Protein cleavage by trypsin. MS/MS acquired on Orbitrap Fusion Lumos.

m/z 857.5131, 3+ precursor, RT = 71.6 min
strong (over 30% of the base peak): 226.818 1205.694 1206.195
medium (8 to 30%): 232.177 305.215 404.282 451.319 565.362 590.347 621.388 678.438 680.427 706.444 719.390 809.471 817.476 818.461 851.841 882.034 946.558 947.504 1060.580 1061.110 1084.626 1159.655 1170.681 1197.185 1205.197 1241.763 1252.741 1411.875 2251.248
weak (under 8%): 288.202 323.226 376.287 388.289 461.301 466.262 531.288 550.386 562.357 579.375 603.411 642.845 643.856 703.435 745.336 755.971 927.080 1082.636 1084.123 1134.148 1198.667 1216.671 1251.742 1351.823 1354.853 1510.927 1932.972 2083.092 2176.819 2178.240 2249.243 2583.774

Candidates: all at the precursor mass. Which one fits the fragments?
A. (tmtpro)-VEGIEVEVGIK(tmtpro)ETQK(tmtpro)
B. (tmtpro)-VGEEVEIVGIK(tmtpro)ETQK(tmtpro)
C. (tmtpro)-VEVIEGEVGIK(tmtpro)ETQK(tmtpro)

Answer: B
b and y ion matches: 18 for A, 21 for B and 16 for C.

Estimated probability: 0.99
Ion assignments: intact tag at 305.215, a1 at 376.287, b1 at 404.282, y1 at 451.319, b2 at 461.301, a3 at 562.357, y2 at 579.375, b3 at 590.347, int GIK(tmtpro) at 603.411, y5^2 at 621.388, y3 at 680.427, y7^2 at 706.444, b4 at 719.390, y8^2 at 755.971, y4 at 809.471, b5 at 818.461, prec-NH3^3 at 851.841, b6 at 947.504, b7 at 1060.580, y14^2 at 1084.123, y14^2 13C at 1084.626, b8 at 1159.655, b9-H2O at 1198.667, b9 at 1216.671, y5 at 1241.763, y6 at 1354.853, y7 at 1411.875, y8 at 1510.927